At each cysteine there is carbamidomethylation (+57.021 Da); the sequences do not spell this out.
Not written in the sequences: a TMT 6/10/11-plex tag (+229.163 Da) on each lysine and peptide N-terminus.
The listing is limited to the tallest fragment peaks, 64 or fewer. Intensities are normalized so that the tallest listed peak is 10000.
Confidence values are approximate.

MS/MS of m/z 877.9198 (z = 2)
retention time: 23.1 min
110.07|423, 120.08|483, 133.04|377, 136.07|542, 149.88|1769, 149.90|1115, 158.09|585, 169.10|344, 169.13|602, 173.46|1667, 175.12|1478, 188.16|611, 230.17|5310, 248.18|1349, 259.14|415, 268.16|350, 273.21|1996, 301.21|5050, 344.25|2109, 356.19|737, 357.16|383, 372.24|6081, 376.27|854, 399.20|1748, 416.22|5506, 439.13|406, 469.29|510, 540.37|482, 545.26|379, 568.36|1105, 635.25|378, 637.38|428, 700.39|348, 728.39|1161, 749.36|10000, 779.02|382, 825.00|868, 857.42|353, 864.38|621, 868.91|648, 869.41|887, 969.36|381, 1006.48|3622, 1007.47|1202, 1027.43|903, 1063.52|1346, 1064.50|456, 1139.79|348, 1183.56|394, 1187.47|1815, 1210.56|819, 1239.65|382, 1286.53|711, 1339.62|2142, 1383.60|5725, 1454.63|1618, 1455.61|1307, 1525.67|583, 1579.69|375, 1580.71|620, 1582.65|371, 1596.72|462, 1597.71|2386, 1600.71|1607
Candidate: AAPVCYDGFEPSGR (confident, 99%)
Calculated mass: 1753.8297 Da
Precursor mass error: -2.6 ppm
Matched intensity: 75%
Bonds covered: 11 of 13
Neutral mass: 1753.825 Da
Peaks accounted for: 120.08: imm. F; 133.04: imm. C(cam); 136.07: imm. Y; 158.09: y1-NH3; 169.10: internal-AP; 175.12: y1; 230.17: intact tag; 268.16: internal-APV; 273.21: a1; 301.21: b1; 344.25: a2; 357.16: internal-PVC; 372.24: b2; 399.20: y4-NH3; 416.22: y4; 439.13: internal-CYD; 469.29: b3; 540.37: a4; 545.26: y5; 568.36: b4; 635.25: internal-PVCYD; 728.39: b5; 749.36: y7; 864.38: y8; 868.91: precursor-H2O 2+; 869.41: precursor-NH3 2+; 1006.48: b7; 1027.43: y9; 1063.52: b8; 1187.47: y10; 1210.56: b9; 1286.53: y11; 1339.62: b10; 1383.60: y12; 1454.63: y13; 1580.71: b13

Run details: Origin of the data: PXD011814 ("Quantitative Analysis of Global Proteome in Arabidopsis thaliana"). Origin (species): Arabidopsis thaliana. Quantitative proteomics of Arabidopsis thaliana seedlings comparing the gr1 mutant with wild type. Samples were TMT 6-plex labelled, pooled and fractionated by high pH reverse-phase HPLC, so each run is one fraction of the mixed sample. The digestion used trypsin. Run on Q Exactive, fragmented with HCD.